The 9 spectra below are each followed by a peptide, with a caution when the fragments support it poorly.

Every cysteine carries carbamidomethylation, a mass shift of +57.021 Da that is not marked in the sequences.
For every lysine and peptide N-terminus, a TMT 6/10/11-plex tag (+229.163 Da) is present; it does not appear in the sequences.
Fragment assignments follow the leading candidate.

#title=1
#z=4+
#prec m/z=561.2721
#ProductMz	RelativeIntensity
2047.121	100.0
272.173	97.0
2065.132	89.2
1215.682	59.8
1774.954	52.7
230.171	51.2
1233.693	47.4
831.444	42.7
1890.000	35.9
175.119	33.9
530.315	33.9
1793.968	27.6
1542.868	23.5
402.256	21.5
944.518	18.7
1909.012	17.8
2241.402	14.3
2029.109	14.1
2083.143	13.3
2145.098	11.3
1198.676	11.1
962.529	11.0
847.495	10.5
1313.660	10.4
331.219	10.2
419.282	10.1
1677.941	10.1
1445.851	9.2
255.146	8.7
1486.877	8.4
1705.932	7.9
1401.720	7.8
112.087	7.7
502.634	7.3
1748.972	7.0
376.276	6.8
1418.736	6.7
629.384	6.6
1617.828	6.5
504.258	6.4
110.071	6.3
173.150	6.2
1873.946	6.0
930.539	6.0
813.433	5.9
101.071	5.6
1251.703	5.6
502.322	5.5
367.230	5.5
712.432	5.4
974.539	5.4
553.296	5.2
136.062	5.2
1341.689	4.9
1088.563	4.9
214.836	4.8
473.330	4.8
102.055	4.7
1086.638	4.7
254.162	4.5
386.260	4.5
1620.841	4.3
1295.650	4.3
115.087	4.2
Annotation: y1 at 175.119, y2 at 272.173, b1 at 331.219, b2 at 402.256, b3 at 530.315, b4 at 629.384, b6 at 831.444, y2-H2O at 254.162, y2-NH3 at 255.146, y4-H3PO4 at 504.258, y8-H3PO4 at 1313.660, b6-H2O at 813.433, b10-H3PO4 at 1542.868, b11-H3PO4 at 1705.932, a3 at 502.322, Imm-Q at 101.071, Imm-E at 102.055, Imm-R-NH3 at 112.087, cleaved tag at 230.171
Assignment: TAQVSDERKS[Phospho]YS[Phospho]PR
Est. probability: 70%
Could also be: TAQVS[Phospho]DERKSYS[Phospho]PR [25%]

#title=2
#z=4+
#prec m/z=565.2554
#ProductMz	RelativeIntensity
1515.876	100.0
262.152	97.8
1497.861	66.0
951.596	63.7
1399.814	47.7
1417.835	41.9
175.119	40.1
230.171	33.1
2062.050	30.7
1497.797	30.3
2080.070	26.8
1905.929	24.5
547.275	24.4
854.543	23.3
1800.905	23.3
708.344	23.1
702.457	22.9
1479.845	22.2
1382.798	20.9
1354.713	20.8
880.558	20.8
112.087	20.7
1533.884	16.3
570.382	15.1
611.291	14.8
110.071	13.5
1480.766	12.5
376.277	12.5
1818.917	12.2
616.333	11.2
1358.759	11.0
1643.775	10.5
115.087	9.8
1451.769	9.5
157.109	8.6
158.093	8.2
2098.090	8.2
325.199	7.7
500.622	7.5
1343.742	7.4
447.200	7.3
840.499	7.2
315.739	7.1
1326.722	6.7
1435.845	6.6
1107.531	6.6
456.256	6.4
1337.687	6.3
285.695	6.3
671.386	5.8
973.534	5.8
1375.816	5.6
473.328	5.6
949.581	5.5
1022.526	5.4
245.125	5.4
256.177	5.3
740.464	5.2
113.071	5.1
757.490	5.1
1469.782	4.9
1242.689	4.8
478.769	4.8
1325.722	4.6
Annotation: y1 at 175.119, y2 at 262.152, y5 at 611.291, y6 at 708.344, y9 at 1107.531, b2 at 702.457, y1-H2O at 157.109, y1-NH3 at 158.093, y2-NH3 at 245.125, int PPHD at 447.200, Imm-H at 110.071, Imm-R-NH3 at 112.087, cleaved tag at 230.171
Assignment: KDS[Phospho]S[Phospho]DRENPPHDSR
Est. probability: 90%
Could also be: -
Mods: phosphorylation on S3 and phosphorylation on S4; Calculated mass: 2256.9932 Da; Matched intensity: 26%; Bond coverage: 6 of 13; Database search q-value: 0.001

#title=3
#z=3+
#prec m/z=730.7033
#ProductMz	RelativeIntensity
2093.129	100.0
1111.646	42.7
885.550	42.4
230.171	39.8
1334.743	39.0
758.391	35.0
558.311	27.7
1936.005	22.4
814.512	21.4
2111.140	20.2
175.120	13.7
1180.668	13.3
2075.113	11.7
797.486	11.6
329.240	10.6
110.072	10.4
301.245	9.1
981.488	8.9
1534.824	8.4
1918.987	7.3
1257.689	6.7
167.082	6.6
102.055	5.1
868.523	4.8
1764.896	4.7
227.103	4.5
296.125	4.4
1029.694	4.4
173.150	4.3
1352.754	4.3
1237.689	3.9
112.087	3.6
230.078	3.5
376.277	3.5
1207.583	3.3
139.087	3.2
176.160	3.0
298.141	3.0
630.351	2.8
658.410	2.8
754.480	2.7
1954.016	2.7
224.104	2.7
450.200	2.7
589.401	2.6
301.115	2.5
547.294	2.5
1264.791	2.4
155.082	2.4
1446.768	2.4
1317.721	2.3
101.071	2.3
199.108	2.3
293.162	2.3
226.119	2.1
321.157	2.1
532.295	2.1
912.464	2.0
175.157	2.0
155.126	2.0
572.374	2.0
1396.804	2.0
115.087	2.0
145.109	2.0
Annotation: y1 at 175.120, y3 at 589.401, y5 at 814.512, y6 at 885.550, y8 at 1111.646, b1 at 329.240, b3 at 558.311, b5 at 758.391, b7 at 912.464, y3-NH3 at 572.374, y5-NH3 at 797.486, y6-NH3 at 868.523, y9-H3PO4 at 1180.668, y10-H3PO4 at 1237.689, y11-H3PO4 at 1334.743, y13-H3PO4 at 1534.824, b8-H3PO4 at 981.488, b10-H3PO4 at 1207.583, a1 at 301.245, int PG at 155.082, int EP-CO at 199.108, int PQ at 226.119, int EP at 227.103, int ND at 230.078, int AEP at 298.141, int NDA at 301.115, Imm-Q at 101.071, Imm-E at 102.055, Imm-R-NH3 at 112.087, cleaved tag at 230.171
Assignment: VNDAEPGS[Phospho]PEAPQGKR
Est. probability: 99%
Could also be: -
Mods: phosphorylation on S8; Calculated mass: 2189.0884 Da; Matched intensity: 59%; Bond coverage: 9 of 15; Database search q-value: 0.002

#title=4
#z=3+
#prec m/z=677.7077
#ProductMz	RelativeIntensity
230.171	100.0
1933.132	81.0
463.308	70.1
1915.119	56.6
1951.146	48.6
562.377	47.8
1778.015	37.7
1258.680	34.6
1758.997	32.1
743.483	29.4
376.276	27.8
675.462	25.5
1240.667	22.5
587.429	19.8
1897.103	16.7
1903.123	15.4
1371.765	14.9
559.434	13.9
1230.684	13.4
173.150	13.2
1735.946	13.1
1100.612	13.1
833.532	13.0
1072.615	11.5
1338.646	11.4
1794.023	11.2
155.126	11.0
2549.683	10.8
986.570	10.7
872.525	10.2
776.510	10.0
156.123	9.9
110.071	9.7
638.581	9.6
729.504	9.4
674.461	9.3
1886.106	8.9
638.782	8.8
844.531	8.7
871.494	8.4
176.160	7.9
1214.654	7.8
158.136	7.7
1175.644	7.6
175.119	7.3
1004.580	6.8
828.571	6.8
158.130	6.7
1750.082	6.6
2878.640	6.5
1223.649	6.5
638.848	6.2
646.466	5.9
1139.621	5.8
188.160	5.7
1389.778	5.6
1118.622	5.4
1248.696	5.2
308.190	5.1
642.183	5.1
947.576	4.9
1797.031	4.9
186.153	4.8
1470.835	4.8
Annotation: y1 at 376.276, y2 at 463.308, y3 at 562.377, y4 at 675.462, y5 at 776.510, y6 at 833.532, y7 at 947.576, b1 at 587.429, b2 at 674.461, b3-H3PO4 at 743.483, b4-H3PO4 at 872.525, b5-H3PO4 at 986.570, b6-H3PO4 at 1100.612, b8-H3PO4 at 1258.680, b8-H2O at 1338.646, b9-H3PO4 at 1371.765, b10-H3PO4 at 1470.835, a1 at 559.434, a2 at 646.466, cleaved tag at 230.171
Assignment: KSS[Phospho]ENNGTLVSK
Est. probability: 95%
Could also be: -
Mods: phosphorylation on S3; Calculated mass: 2030.1018 Da; Matched intensity: 44%; Bond coverage: 9 of 11; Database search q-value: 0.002

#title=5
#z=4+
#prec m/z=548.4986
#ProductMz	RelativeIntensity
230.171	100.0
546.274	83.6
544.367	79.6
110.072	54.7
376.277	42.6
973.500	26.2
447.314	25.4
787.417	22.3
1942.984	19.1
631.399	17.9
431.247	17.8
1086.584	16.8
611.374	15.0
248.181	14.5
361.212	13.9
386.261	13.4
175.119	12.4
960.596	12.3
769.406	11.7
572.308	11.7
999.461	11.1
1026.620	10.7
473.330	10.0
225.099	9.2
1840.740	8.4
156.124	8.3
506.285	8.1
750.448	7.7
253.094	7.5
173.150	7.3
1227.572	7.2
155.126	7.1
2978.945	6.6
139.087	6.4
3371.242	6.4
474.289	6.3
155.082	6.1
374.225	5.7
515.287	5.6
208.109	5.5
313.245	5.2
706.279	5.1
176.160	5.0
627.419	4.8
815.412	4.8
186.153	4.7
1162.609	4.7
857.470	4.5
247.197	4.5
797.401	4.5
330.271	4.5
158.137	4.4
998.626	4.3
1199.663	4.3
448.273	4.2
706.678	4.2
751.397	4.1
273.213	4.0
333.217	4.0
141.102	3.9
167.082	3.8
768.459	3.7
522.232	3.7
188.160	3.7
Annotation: y1 at 376.277, y2 at 447.314, y3 at 544.367, y4 at 631.399, y5 at 768.459, b2 at 374.225, b3 at 431.247, b4 at 546.274, y5-H2O at 750.448, b7-H3PO4 at 815.412, Imm-H at 110.072, cleaved tag at 230.171
Assignment: GSGDIS[Phospho]SDS[Phospho]IDHSPAK
Est. probability: 55%
Could also be: GSGDISS[Phospho]DS[Phospho]IDHSPAK [35%]; GSGDIS[Phospho]S[Phospho]DSIDHSPAK [5%]

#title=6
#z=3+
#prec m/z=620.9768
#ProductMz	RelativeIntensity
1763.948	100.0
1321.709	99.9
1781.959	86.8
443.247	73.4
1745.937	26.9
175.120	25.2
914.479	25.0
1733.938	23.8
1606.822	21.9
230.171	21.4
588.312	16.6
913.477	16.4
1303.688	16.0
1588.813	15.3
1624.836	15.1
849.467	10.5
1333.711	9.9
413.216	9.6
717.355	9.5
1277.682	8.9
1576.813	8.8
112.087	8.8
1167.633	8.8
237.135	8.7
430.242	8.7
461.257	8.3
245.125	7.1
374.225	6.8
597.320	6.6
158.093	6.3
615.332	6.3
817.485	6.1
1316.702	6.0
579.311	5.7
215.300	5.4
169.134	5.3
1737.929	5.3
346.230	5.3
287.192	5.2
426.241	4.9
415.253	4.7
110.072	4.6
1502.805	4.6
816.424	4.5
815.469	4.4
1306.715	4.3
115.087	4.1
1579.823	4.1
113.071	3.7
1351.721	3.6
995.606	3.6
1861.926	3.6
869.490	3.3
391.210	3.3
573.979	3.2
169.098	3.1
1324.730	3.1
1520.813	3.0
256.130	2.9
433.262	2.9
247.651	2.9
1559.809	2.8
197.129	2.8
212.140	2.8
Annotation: y1 at 175.120, y4 at 430.242, y6 at 588.312, y7 at 717.355, y8 at 816.424, y9 at 913.477, b1 at 287.192, b2 at 374.225, y1-NH3 at 158.093, y2-NH3 at 245.125, y4-NH3 at 413.216, y13-NH3 at 1303.688, b3-H3PO4 at 443.247, b5-H3PO4 at 597.320, b12-H3PO4 at 1333.711, a2 at 346.230, int GTP at 256.130, Imm-R-NH3 at 112.087, cleaved tag at 230.171
Assignment: GSS[Phospho]PGPRPVEGTPASR
Est. probability: 99%
Could also be: -
Mods: phosphorylation on S3; Calculated mass: 1859.9094 Da; Matched intensity: 31%; Bond coverage: 8 of 15

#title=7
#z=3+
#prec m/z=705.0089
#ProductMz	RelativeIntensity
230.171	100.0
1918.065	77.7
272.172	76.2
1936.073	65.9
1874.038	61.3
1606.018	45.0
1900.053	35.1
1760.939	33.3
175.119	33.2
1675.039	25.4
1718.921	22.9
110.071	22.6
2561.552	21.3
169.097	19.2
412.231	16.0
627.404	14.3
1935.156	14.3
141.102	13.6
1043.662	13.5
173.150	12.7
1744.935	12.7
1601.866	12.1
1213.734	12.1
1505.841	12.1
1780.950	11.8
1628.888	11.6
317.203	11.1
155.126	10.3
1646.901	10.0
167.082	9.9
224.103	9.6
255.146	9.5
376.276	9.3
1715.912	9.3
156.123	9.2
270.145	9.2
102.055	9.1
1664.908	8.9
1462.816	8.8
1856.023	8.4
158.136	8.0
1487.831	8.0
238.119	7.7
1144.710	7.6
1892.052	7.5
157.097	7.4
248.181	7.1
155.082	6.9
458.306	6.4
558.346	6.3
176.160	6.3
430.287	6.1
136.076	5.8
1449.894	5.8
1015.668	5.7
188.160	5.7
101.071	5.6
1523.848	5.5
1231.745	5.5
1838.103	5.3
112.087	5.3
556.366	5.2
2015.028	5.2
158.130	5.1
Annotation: y1 at 175.119, y2 at 272.172, b1 at 317.203, b2 at 430.287, b3 at 558.346, b4^2+ at 458.306, b5 at 1043.662, b6 at 1144.710, b7 at 1231.745, y2-NH3 at 255.146, y4-H3PO4 at 412.231, b7-H2O at 1213.734, a5 at 1015.668, Imm-Q at 101.071, Imm-E at 102.055, Imm-R-NH3 at 112.087, Imm-Y at 136.076, cleaved tag at 230.171
Assignment: SLQKQTSY[Phospho]EAS[Phospho]PR
Est. probability: 65%
Could also be: SLQKQTS[Phospho]YEAS[Phospho]PR [35%]

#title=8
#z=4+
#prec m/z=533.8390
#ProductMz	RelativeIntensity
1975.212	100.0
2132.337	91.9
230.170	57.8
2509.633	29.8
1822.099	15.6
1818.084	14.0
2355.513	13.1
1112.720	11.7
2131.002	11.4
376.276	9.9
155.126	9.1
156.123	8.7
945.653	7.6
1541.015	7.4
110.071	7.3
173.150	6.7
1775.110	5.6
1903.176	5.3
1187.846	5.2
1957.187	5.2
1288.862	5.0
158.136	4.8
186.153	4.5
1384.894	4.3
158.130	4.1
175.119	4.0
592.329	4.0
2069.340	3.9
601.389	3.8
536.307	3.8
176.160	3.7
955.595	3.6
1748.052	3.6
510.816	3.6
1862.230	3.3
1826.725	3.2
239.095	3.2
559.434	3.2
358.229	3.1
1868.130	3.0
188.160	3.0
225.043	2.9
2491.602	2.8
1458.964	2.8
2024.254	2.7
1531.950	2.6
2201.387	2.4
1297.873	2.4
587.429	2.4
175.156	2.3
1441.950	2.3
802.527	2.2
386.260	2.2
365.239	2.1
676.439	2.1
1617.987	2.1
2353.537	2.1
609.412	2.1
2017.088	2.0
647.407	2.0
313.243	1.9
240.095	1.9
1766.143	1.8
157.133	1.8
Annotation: y1 at 376.276, y4 at 601.389, y7 at 1112.720, y9 at 1541.015, y11 at 1775.110, b1 at 358.229, b3 at 592.329, b5^2+ at 510.816, b8 at 1531.950, precursor at 2132.337, cleaved tag at 230.170
Assignment: QSFAKPKGPAGK
Est. probability: 90%
Could also be: -
Mods: only the fixed ones; Calculated mass: 2131.3289 Da; Matched intensity: 36%; Bond coverage: 5 of 11; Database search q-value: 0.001

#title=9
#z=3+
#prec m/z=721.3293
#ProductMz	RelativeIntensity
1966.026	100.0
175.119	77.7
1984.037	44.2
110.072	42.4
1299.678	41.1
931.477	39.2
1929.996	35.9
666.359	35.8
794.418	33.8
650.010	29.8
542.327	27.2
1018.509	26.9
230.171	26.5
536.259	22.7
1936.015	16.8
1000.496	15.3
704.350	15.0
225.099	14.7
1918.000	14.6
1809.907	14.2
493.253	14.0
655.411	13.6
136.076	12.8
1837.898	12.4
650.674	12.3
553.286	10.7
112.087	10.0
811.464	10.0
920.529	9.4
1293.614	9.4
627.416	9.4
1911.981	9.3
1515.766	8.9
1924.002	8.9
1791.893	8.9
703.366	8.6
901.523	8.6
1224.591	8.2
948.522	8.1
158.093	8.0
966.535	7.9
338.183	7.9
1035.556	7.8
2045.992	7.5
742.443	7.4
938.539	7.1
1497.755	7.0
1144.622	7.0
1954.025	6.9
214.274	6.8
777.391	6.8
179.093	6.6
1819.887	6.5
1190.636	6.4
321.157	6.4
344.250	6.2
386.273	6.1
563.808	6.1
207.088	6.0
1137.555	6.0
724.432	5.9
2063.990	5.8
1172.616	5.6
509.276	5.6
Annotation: y1 at 175.119, y2 at 338.183, y5 at 666.359, y6 at 794.418, y7 at 931.477, b1 at 386.273, y1-NH3 at 158.093, y2-NH3 at 321.157, y6-NH3 at 777.391, y8-H3PO4 at 1000.496, y9-H3PO4 at 1137.555, y10-H3PO4 at 1224.591, b3-H3PO4 at 542.327, b4-H3PO4 at 655.411, b5-H3PO4 at 742.443, b7-H3PO4 at 966.535, Imm-H at 110.072, Imm-R-NH3 at 112.087, Imm-Y at 136.076, cleaved tag at 230.171
Assignment: RS[Phospho]SLSSHS[Phospho]HQSQIYR
Est. probability: 30%
Could also be: RSS[Phospho]LSSHS[Phospho]HQSQIYR [25%]; RS[Phospho]SLSS[Phospho]HSHQSQIYR [15%]; RSSLS[Phospho]SHS[Phospho]HQSQIYR [15%]

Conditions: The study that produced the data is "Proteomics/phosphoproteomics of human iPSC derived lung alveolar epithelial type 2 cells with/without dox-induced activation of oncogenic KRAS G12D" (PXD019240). The sample is from Homo sapiens. Digestion was done with trypsin. The experiment used Q Exactive HF-X as its mass spectrometer. Fragments with a clear isotope pattern were recalculated as singly charged ions.